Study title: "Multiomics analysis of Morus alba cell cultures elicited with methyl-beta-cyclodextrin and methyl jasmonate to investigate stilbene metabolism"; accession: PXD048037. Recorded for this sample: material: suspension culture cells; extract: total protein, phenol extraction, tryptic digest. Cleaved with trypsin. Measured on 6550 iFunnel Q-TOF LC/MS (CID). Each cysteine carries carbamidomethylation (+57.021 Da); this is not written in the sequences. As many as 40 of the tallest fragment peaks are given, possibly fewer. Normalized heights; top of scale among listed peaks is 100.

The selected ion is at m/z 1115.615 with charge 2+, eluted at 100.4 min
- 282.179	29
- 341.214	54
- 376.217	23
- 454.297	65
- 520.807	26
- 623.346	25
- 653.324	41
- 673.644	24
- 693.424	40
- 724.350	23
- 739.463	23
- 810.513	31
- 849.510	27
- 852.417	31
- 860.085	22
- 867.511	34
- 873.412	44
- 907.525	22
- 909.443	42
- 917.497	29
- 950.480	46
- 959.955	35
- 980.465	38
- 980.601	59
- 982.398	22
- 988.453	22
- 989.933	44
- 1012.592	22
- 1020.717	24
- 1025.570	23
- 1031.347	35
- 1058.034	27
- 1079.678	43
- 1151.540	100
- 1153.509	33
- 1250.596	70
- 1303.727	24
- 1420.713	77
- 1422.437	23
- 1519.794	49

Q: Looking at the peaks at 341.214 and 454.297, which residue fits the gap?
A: The gap comes to 113.083. The residue that fits is leucine or isoleucine (L/I), residue mass 113.084.

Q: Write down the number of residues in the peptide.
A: 23 residues long.

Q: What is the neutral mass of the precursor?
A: (m/z − 1.00728) × 2 = 2229.215 Da.

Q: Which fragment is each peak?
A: 376.22 -> y4+; 653.32 -> y6+ +NY; 724.35 -> y7+ +A; 852.42 -> y8+ +Q; 909.44 -> y9+ +G; 980.47 -> y10+ +A; 1151.54 -> y12+ +GN; 1250.60 -> y13+ +V; 1420.71 -> y15+ +GL; 1519.79 -> y16+ +V; 341.21 -> b3+ +IIN; 454.30 -> b4+ +I; 810.51 -> b8+; 980.60 -> b10+ +GL; 1079.68 -> b11+ +V; 693.42 -> b7-H2O+; 849.51 -> b9-H2O+

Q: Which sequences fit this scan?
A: IINIASVVGLVGNAGQANYSAAK - 0.99